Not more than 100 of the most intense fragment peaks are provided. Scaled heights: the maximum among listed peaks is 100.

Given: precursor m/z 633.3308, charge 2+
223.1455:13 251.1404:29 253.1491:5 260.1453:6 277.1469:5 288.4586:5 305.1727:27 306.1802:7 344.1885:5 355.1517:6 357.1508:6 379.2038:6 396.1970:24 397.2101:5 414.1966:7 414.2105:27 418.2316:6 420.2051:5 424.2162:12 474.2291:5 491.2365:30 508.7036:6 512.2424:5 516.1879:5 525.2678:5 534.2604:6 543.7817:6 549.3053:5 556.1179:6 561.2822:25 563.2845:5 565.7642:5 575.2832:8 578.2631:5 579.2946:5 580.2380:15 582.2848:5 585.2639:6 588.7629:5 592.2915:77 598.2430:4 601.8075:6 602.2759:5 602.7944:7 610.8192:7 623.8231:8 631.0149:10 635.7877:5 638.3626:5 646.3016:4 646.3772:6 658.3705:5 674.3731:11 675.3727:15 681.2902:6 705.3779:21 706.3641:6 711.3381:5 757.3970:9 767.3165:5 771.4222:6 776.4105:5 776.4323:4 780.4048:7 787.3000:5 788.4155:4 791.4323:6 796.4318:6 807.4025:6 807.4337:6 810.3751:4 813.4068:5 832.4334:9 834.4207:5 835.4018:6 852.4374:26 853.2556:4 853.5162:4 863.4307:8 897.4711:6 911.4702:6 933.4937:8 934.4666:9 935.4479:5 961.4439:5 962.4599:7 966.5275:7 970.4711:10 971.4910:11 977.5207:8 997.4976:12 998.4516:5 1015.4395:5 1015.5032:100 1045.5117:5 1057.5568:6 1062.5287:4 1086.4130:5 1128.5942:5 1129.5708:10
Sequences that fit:
* HIYFITGE[+57.0215]TK | 0.65
* HIYFITGETK[+57.0215] | 0.05
* something else | 0.30
Too few site-determining ions to place the modification firmly.
Measured neutral mass: 1264.647 Da
Explained peaks under the best match:
* 1015.5032 = y8
* 592.2915 = y5
* 491.2365 = y4
* 414.2105 = b3
* 852.4374 = y7
* 561.2822 = b4
* 396.1970 = b3-H2O
* 705.3779 = y6
* 997.4976 = y8-H2O
* 674.3731 = b5
* 757.3970 = b6-H2O
* 832.4334 = b7
* 379.2038 = b6-H2O^2
* 525.2678 = internal-YFIT
* 344.1885 = y6-H2O^2
* 834.4207 = y7-H2O
* 1128.5942 = y9

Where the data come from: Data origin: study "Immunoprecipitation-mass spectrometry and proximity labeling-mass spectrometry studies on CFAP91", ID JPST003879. Sample species: Mus musculus. Conditions of this sample: method: nanoLC-MS/MS, timsTOF Pro. Protease: trypsin.